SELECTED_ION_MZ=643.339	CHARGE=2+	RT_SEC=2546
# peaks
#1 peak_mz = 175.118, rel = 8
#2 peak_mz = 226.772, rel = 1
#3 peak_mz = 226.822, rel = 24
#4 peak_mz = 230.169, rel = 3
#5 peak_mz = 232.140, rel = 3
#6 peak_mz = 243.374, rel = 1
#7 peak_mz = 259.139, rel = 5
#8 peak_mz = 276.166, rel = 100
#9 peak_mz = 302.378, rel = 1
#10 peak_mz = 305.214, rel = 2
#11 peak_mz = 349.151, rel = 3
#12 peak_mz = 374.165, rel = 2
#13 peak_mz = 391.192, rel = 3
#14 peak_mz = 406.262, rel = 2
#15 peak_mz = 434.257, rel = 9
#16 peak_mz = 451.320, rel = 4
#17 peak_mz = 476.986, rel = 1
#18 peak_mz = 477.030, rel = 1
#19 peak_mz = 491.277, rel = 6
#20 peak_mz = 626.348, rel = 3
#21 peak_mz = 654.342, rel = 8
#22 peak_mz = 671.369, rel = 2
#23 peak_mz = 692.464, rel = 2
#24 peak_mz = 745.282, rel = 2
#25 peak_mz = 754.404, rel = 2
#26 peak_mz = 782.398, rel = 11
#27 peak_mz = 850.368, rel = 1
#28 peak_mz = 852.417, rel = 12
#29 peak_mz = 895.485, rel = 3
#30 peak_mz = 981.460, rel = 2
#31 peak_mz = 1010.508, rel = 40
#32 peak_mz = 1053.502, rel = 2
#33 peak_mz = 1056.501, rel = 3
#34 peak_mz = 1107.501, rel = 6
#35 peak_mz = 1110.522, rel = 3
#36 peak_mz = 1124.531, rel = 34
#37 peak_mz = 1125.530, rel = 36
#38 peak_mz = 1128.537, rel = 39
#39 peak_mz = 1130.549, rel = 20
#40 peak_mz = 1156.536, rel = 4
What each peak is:
- 175.118: y1
- 259.139: y2-NH3
- 276.166: y2
- 305.214: whole tag
- 349.151: internal-GYQ
- 374.165: y3-NH3
- 391.192: y3
- 406.262: a1
- 434.257: b1
- 491.277: b2
- 626.348: a3
- 654.342: b3
- 754.404: a4
- 782.398: b4
- 852.417: y7
- 895.485: b5
- 1010.508: b6
ID: (+304.21)-EGYQLDTR (confidence 0.99)
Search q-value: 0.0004; Measured neutral mass: 1284.663 Da

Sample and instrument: Proteins were subjected to digestion with trypsin. Note that the instrument was Orbitrap Fusion Lumos.